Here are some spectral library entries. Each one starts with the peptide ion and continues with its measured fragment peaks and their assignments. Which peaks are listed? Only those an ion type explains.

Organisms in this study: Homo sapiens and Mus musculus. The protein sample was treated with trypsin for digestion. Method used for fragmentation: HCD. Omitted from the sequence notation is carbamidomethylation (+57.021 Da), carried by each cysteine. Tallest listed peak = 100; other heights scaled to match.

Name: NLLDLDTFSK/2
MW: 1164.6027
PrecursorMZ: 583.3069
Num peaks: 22
120.081 23 immonium F
129.102 18 y1-H2O
130.086 9 y1-NH3
147.113 14 y1
200.139 100 a2
201.124 7 int. LD-CO
216.135 3 y2-H2O
228.134 30 b2
229.118 4 int. LD
234.145 9 y2
341.219 10 b3
363.206 8 y3-H2O
381.216 7 y3
445.195 5 int. DLDT
482.259 12 y4
597.289 10 y5
710.370 20 y6
807.390 3 y7-H2O
825.398 50 y7
920.477 6 y8-H2O
938.482 73 y8
1051.558 4 y9
P(correct): 99%

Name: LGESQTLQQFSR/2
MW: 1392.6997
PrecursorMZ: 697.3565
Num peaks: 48
143.118 5 a2
171.113 29 b2
175.118 11 y1
187.071 11 int. GE
198.087 3 int. SQ-H2O
199.072 4 int. ES-H2O
216.097 12 int. SQ
217.082 4 int. ES
256.095 3 int. GES-H2O
262.151 19 y2
272.160 3 a3
274.103 11 int. GES
299.135 4 int. SQT-H2O
300.154 17 b3
317.145 3 int. SQT
369.178 3 b4-H2O
387.188 8 b4
409.218 18 y3
495.262 7 y8-H2O^2+
515.245 4 b5
520.255 4 y4-NH3
537.278 30 y4
538.776 8 y9-H2O^2+
539.268 4 y9-NH3^2+
598.282 5 b6-H2O
616.293 3 b6
631.811 4 y11-H2O^2+
647.328 3 y5-H2O
665.334 53 y5
688.355 11 precursor-H2O^2+
688.843 3 precursor-NH3^2+
711.361 3 b7-H2O
761.392 3 y6-NH3
778.419 58 y6
861.461 3 y7-H2O
862.435 8 y7-NH3
879.468 100 y7
989.508 5 y8-H2O
990.497 8 y8-NH3
1007.524 41 y8
1076.548 5 y9-H2O
1077.531 10 y9-NH3
1094.557 63 y9
1205.584 3 y10-H2O
1223.592 10 y10
1262.616 4 y11-H2O
1263.594 6 y11-NH3
1280.617 28 y11
P(correct): 99%

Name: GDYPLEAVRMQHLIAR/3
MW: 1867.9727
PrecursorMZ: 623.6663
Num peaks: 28
110.071 10 immonium H
136.076 74 immonium Y
145.060 2 a2
173.056 3 b2
175.119 7 y1
183.149 11 int. PL-CO
211.144 6 int. PL
336.119 2 b3
340.186 2 int. PLE
359.239 1 y3
472.324 2 y4
511.961 33 y13^3+
562.331 4 y9^2+
566.316 3 y14^3+
589.329 3 y10-NH3^2+
597.848 16 y10^2+
609.382 2 y5
653.359 1 y11-H2O^2+
653.859 3 y11-NH3^2+
662.369 39 y11^2+
710.397 2 y12-NH3^2+
718.910 39 y12^2+
737.437 2 y6
758.928 6 y13-NH3^2+
767.438 100 y13^2+
840.457 2 y14-NH3^2+
848.970 9 y14^2+
868.475 2 y7
P(correct): 99%